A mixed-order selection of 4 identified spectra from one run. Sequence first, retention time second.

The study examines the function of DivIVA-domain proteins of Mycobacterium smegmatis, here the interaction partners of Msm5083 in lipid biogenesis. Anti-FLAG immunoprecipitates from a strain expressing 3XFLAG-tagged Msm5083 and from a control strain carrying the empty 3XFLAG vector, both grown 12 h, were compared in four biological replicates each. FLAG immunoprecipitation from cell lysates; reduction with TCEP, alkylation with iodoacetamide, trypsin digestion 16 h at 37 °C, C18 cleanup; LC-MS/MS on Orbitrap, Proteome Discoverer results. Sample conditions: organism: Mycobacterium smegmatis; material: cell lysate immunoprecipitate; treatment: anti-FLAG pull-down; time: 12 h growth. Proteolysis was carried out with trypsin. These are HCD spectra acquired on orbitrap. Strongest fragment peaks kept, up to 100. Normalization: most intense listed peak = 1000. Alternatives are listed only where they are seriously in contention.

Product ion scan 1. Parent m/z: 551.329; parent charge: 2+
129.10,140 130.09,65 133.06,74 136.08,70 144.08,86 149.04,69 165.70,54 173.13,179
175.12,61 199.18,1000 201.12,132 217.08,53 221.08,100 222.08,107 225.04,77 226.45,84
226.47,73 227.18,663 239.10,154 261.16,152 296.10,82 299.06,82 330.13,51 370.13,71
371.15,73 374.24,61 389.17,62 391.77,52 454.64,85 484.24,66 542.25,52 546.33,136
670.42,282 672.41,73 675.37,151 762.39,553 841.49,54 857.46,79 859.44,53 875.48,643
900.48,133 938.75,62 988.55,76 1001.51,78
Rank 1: LLLSETALNK (secure, 99%)
Annotated peaks:
- y2, 261.16
- y3, 374.24
- y5, 546.33
- y6, 675.37
- y7, 762.39
- y8, 875.48
- y9, 988.55
- b2, 227.18
- b8, 841.49
- y1-H2O, 129.10
- y1-NH3, 130.09
- y8-H2O, 857.46
- a2, 199.18
- internal LS-CO, 173.13
- internal LS, 201.12
- internal SE, 217.08
- internal SETA, 389.17
Recorded at 33.0 min

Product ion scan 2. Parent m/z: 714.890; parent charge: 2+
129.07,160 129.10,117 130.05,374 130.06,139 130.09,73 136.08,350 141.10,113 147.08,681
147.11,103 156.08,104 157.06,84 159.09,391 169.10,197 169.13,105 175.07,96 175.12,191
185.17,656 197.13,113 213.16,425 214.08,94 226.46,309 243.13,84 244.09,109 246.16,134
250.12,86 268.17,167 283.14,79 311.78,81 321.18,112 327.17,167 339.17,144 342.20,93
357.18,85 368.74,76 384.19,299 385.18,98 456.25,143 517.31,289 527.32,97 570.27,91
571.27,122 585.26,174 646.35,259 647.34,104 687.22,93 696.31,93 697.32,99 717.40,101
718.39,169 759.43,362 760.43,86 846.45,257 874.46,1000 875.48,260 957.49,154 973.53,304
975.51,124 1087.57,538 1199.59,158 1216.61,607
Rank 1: VLENVDLESIAAR (secure, 99%)
Annotated peaks:
- y1, 175.12
- y2, 246.16
- y5, 517.31
- y6, 646.35
- y7, 759.43
- y8, 874.46
- y9, 973.53
- y10, 1087.57
- y11, 1216.61
- b2, 213.16
- b3, 342.20
- b4, 456.25
- y11-NH3, 1199.59
- a2, 185.17
- internal LE, 243.13
- internal EN, 244.09
- internal LEN-H2O, 339.17
- internal LEN, 357.18
Recorded at 39.9 min

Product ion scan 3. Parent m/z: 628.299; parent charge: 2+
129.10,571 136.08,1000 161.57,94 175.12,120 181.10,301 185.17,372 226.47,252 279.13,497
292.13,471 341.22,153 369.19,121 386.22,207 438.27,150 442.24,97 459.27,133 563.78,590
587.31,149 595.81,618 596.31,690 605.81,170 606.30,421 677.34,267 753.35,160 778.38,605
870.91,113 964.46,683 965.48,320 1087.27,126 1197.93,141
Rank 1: YQWTAGYPGGR (secure, 99%)
Annotated peaks:
- y1, 175.12
- y4, 386.22
- y6, 606.30
- y7, 677.34
- y8, 778.38
- y9, 964.46
- b2, 292.13
- y4-NH3, 369.19
- imm. Y, 136.08
Recorded at 28.6 min

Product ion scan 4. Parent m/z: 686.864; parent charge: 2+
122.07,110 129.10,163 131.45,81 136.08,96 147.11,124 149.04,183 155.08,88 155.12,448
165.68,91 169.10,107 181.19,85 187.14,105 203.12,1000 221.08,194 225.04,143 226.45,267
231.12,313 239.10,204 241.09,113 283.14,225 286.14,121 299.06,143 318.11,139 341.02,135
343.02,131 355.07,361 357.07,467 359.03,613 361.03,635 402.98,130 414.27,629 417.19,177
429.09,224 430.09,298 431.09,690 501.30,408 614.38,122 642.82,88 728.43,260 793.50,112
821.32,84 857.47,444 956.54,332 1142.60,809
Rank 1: VMGEVENISPGLK (secure, 99%)
Annotated peaks:
- y1, 147.11
- y4, 414.27
- y5, 501.30
- y6, 614.38
- y7, 728.43
- y8, 857.47
- y9, 956.54
- y11, 1142.60
- b2, 231.12
- b4, 417.19
- y1-H2O, 129.10
- a2, 203.12
- internal MGE, 318.11
Recorded at 32.4 min